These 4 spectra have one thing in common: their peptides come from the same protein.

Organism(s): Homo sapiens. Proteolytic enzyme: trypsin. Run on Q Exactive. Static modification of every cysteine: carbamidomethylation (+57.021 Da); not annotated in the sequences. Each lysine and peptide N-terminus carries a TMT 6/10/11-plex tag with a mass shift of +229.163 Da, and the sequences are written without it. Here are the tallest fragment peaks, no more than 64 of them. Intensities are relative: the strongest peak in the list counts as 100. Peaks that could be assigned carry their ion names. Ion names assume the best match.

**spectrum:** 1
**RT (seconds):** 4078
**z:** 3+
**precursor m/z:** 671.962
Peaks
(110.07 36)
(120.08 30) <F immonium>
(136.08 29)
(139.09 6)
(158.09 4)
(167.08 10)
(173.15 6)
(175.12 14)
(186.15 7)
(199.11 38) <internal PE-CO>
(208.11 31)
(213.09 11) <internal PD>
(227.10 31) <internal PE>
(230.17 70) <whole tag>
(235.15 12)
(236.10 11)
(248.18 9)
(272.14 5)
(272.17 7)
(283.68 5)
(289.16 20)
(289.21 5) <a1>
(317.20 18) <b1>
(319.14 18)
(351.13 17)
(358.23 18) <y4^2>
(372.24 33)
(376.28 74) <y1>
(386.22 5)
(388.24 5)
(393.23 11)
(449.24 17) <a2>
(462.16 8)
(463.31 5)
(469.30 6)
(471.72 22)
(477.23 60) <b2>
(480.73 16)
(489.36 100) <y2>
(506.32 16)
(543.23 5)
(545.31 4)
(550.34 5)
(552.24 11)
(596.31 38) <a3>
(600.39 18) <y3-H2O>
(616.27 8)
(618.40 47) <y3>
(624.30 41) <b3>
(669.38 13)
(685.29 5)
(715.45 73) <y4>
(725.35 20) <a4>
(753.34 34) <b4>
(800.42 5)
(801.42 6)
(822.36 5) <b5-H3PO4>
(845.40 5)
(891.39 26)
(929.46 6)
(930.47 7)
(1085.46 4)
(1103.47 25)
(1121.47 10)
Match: SCFES(ph)S(ph)PDPELK, secure

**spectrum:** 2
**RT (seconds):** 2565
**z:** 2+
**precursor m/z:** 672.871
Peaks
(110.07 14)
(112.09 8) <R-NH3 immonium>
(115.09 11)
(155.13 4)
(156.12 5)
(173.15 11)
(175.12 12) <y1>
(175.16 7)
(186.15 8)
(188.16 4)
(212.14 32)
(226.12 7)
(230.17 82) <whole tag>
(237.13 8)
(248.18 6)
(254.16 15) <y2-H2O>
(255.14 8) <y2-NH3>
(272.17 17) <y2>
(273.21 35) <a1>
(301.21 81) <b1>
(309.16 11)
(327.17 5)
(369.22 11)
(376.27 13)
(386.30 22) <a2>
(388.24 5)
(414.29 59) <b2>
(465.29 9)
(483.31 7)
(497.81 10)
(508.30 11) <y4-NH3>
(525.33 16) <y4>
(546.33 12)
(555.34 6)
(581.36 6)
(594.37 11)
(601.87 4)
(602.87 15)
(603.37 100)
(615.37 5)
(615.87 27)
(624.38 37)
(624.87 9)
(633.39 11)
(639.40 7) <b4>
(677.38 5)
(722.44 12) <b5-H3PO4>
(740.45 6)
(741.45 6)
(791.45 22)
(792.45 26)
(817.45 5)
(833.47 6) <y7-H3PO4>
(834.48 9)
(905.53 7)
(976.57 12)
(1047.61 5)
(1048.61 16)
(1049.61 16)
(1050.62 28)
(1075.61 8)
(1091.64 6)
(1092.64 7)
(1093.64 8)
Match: ALPQT(ph)PRPR, secure

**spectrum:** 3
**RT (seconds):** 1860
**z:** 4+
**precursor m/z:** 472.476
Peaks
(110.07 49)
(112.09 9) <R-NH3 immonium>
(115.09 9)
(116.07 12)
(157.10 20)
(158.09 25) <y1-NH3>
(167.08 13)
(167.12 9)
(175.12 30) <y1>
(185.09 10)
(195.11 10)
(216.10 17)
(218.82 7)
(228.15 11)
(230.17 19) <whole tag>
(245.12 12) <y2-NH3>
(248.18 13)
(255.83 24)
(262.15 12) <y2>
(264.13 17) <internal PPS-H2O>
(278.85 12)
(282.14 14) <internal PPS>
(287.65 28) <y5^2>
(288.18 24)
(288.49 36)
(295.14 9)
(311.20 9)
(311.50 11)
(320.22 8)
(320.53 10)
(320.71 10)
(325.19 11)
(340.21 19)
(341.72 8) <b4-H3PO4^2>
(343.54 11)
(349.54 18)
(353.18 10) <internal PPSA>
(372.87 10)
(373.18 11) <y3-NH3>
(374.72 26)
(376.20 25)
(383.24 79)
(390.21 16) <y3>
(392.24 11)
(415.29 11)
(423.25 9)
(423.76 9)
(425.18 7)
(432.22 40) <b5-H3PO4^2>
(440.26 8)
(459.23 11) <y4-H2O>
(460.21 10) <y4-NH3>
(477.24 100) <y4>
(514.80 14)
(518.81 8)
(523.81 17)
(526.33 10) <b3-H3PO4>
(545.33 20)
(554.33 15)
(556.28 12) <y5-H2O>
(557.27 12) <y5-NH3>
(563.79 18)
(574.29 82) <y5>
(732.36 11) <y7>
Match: ARS(ph)RT(ph)PPSAPSQSR, probable

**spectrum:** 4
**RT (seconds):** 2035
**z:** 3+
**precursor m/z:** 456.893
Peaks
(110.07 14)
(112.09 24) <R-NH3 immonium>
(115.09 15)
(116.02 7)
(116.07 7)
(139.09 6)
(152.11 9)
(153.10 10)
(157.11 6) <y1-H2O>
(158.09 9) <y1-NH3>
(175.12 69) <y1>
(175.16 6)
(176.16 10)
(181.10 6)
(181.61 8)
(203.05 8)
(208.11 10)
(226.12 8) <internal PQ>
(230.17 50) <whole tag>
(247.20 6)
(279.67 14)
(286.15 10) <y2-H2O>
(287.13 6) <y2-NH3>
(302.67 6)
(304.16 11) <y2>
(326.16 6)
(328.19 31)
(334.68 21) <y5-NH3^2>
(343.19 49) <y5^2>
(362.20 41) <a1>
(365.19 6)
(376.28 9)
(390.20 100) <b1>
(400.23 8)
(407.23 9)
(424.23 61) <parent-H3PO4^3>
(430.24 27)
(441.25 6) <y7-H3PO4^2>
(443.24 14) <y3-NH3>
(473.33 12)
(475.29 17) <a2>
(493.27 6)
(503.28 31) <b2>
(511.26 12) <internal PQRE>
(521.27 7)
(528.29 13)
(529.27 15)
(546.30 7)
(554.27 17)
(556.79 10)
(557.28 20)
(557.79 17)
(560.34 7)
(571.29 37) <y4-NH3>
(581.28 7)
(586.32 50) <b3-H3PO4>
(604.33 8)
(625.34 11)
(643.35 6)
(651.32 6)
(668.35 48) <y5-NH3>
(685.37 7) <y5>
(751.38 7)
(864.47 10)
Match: CLT(ph)PQRER, secure

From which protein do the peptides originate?
Serine/arginine repetitive matrix protein 2 (SRRM2, Q9UQ35).